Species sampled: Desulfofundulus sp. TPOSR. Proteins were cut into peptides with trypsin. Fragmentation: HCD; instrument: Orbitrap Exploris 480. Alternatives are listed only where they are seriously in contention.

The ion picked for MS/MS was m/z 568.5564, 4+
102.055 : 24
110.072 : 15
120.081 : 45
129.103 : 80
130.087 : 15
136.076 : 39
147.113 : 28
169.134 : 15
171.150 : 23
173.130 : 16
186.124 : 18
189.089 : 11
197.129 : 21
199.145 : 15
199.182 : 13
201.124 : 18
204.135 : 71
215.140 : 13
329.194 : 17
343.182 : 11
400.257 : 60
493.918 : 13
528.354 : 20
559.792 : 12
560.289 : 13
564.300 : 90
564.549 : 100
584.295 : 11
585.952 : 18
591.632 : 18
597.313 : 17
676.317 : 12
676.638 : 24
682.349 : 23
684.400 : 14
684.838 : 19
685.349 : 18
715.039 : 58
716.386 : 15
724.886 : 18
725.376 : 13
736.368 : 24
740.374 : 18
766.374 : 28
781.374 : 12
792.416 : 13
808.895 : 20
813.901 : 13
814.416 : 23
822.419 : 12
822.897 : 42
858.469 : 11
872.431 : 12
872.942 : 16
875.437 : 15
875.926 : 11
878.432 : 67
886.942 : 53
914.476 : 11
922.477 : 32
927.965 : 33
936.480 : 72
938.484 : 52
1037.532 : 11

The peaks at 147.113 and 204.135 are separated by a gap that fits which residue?
Measured gap 57.022 versus residue mass 57.021: a match to glycine (G).

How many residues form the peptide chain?
Its length is 19 residues.

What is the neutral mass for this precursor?
Neutral mass = 4 × (m/z − 1.00728) = 2270.196 Da.

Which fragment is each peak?
147.113 → y1 +K
204.135 → y2 +G
400.257 → y4 +PV
1037.532 → y9
736.368 → y12++ +YDR
814.416 → y14++ +GV
715.039 → y18+++
822.419 → b13++
886.942 → b14++ +E
591.632 → b14+++
936.480 → b15++ +V
129.103 → y1-H2O
130.087 → y1-NH3
186.124 → y2-H2O
740.374 → b12-NH3++
813.901 → b13-NH3++
878.432 → b14-NH3++
927.965 → b15-NH3++
564.300 → parent-NH3++++
169.134 → int(VP-CO)
197.129 → int(VP)
102.055 → imm. E
120.081 → imm. F
136.076 → imm. Y
564.549 → parent-NH3++++ iso1

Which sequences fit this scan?
KVRPYGVYDRFDFEVPVGK [0.99]

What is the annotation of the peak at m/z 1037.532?
m/z 1037.532 represents y9, namely the last 9 residues (FDFEVPVGK), charge 1+.

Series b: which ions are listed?
b13, b14 and b15.

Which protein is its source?
NADH-quinone oxidoreductase subunit D (nuoD, A0A1M6KVT4, Desulfofundulus thermosubterraneus), residues 230 to 248.